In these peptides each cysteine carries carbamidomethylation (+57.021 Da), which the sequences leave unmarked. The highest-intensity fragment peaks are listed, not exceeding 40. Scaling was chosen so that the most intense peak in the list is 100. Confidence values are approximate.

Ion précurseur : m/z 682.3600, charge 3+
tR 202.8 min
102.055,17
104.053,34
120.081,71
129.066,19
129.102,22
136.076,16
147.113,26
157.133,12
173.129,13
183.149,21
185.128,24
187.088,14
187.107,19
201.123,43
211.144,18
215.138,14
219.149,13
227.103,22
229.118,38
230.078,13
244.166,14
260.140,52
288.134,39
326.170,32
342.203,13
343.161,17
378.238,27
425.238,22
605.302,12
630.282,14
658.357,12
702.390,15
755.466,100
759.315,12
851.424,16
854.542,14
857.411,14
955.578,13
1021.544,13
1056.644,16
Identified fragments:
E immonium 102.055
M immonium 104.053
int(GA) 129.066
y1-H2O 129.102
y1 147.113
int(LA-CO) 157.133
int(LA) 185.128
y2-NH3 201.123
int(PE) 227.103
int(IN(deam)) 229.118
a2 260.140
b2 288.134
int(VPE) 326.170
int(GADV) 343.161
y7++ 378.238
int(VPEV) 425.238
b6 630.282
y7 755.466
y8 854.542
y9 955.578
y10 1056.644
Ranking:
  TWGADVIN(deam)MTTVPEVVLAK | possible, 50%
  TWGADVINMTTVPEVVLAK with an M+1 precursor | possible, 40%
Deamidation and a 13C precursor both add about 1 Da.
Protein: S-methyl-5'-thioadenosine phosphorylase (MTAP, Q13126); Species: Homo sapiens

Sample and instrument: Species: Homo sapiens. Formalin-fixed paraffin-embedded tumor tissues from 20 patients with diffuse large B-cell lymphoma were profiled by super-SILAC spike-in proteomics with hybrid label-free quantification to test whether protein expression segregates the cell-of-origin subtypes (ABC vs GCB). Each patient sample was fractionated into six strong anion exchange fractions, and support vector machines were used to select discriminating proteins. Recorded for this sample: material: formalin-fixed paraffin-embedded tumor tissue; clinical group: diffuse large B-cell lymphoma; mixed: patient tumor and super-SILAC cell line standard; extract: tryptic peptides, strong anion exchange fractionation. The proteins were cleaved with trypsin. Fragmented by HCD.